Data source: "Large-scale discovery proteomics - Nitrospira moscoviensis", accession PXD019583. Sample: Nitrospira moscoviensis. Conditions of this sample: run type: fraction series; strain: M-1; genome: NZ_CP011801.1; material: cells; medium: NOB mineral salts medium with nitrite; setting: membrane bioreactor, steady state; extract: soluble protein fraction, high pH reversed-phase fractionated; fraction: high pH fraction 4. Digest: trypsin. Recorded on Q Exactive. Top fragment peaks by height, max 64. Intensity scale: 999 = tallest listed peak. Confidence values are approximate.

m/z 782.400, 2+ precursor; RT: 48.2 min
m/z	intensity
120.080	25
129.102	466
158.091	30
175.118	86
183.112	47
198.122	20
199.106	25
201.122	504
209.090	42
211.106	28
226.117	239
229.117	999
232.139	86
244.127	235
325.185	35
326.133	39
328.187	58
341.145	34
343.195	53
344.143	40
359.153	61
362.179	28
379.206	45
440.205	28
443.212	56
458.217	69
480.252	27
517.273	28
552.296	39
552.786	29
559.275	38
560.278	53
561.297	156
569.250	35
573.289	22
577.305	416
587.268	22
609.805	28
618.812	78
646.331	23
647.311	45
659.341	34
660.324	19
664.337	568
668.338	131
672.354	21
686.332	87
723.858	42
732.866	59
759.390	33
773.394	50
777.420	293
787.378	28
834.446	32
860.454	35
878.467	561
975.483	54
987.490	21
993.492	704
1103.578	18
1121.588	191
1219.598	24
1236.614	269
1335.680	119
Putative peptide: VEVDKDTLSPTFGR
Assignment confidence: almost certain, 99%
Formula: C68H110N18O24; Theoretical neutral mass: 1562.7940 Da; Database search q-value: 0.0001; Protein: DNA-directed RNA polymerase subunit alpha (rpoA, A0A0K2G9L2); Residues the ladder does not order: none
Fragment matches: 229.117 is b2; 993.492 is y9; 664.337 is y6; 878.467 is y8; 201.122 is a2; 577.305 is y5; 777.420 is y7; 1236.614 is y11; 244.127 is int. DK; 1121.588 is y10; 561.297 is y10^2+; 668.338 is y12^2+; 1335.680 is y12; 686.332 is b6; 175.118 is y1; 232.139 is y2; 618.812 is y11^2+; 359.153 is int. DKD; 732.866 is y13^2+; 328.187 is b3; 443.212 is b4; 975.483 is y9-H2O; 343.195 is int. VDK; 560.278 is y5-NH3; 773.394 is prec-H2O^2+; 379.206 is y3; 647.311 is y6-NH3; 723.858 is y13-H2O^2+; 344.143 is int. EVD; 552.296 is y10-H2O^2+; 326.133 is int. EVD-H2O; 860.454 is y8-H2O; 659.341 is y12-H2O^2+; 158.091 is y1-NH3; 552.786 is y10-NH3^2+; 787.378 is b7; 211.106 is b2-H2O; 362.179 is y3-NH3; 609.805 is y11-H2O^2+; 480.252 is y4; 120.080 is immonium F; 199.106 is int. PT; 1219.598 is y11-NH3; 646.331 is y6-H2O; 987.490 is b9; 1103.578 is y10-H2O